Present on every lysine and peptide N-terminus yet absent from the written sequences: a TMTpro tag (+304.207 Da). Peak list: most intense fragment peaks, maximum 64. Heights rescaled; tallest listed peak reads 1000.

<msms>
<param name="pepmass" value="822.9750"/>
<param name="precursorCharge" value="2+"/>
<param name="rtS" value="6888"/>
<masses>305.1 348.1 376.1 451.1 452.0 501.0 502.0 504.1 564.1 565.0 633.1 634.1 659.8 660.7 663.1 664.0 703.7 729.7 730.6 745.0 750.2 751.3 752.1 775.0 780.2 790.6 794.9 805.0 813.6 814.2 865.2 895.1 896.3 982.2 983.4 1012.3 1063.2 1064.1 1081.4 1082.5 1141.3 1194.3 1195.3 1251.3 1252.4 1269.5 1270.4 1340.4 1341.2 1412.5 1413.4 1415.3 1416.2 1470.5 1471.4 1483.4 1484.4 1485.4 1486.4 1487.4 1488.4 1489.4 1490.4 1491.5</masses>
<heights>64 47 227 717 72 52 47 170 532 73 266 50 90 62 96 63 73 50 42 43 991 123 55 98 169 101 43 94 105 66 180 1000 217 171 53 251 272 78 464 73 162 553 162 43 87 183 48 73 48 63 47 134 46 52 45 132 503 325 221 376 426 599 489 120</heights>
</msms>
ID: AQEFDSVIK - almost certain
Mods: only the fixed ones | Chemical formula: C62[13C]14H123N13[15N]4O22 | Mass error: -1.5 ppm | Intensity explained: 58% | Backbone bonds with an ion: 8 of 8
Fragment matches: 895.1 is b5+; 750.2 is y4+; 451.1 is y1+; 1194.3 is b8+; 564.1 is y2+; 1081.4 is b7+; 633.1 is b3+; 1012.3 is y6+; 376.1 is b1+; 896.3 is b5+ isotope; 1269.5 is y8+; 865.2 is y5+; 982.2 is b6+; 504.1 is b2+; 780.2 is b4+; 1195.3 is b8+ isotope; 1141.3 is y7+; 751.3 is y4+ isotope; 813.6 is p-H2O++; 663.1 is y3+; 1252.4 is y8-NH3+; 565.0 is y2+ isotope; 1082.5 is b7+ isotope; 452.0 is y1+ isotope; 634.1 is b3+ isotope; 1270.4 is y8+ isotope; 348.1 is a1+

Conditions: In terms of species, the sample is from Bacillus phage SPO1. The sample: material: phage-infected cell lysate; extract: soluble protein after heat treatment (PISA); multiplexed conditions: buffer control, 3′3′-cGAMP 200 µM, 3′3′-cGG 200 µM; heat gradient 48–58 °C. Digestion was done with trypsin. Acquired on Orbitrap Eclipse with CID. Low-resolution MS/MS; allow 0.5 m/z on fragment masses.